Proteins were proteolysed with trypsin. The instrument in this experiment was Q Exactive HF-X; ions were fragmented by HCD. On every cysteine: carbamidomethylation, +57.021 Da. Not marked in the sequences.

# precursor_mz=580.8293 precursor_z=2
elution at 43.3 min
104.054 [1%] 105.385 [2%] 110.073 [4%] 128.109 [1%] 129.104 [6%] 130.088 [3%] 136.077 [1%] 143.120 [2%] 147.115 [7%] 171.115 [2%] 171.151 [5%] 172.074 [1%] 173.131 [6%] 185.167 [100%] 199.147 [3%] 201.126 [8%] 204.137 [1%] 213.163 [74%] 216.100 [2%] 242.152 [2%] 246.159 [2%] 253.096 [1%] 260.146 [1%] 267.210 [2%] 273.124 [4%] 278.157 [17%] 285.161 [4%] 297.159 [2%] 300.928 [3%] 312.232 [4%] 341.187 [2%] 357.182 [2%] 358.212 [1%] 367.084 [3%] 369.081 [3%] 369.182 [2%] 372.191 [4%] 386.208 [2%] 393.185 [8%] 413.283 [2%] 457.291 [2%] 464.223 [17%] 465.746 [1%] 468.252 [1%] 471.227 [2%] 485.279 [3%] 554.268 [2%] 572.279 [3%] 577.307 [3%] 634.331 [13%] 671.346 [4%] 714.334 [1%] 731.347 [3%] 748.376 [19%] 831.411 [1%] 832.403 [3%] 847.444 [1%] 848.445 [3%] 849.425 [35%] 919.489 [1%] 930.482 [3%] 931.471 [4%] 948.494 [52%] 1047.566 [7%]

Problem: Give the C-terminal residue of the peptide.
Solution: K, lysine.

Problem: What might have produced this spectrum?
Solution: IVVTNGIADMK
Estimated confidence: 99%

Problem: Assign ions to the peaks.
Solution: 104.054 (immonium M), 129.104 (y1-H2O), 130.088 (y1-NH3), 143.120 (int GI-CO), 147.115 (y1), 171.115 (int GI), 171.151 (int VV-CO), 172.074 (int NG), 173.131 (int VT-CO), 185.167 (a2), 199.147 (int VV), 201.126 (int VT), 213.163 (b2), 216.100 (int TN), 242.152 (int GIA), 260.146 (y2-H2O), 273.124 (int TNG), 278.157 (y2), 285.161 (int NGI), 312.232 (b3), 357.182 (int GIAD), 372.191 (int VTNG), 386.208 (int TNGI), 393.185 (y3), 413.283 (b4), 464.223 (y4), 465.746 (y9-H2O²⁺), 577.307 (y5), 634.331 (y6), 731.347 (y7-NH3), 748.376 (y7), 831.411 (y8-H2O), 832.403 (y8-NH3), 849.425 (y8), 930.482 (y9-H2O), 931.471 (y9-NH3), 948.494 (y9), 1047.566 (y10)

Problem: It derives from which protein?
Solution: Peptidoglycan binding domain protein (BN424_mp0035, A0A1Z5AWZ2, Carnobacterium maltaromaticum), residues 305 to 315.

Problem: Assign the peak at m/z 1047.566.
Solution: The ion y10 gives the peak at m/z 1047.566; it corresponds to the last 10 residues (VVTNGIADMK), charge 1+.

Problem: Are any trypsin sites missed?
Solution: None present.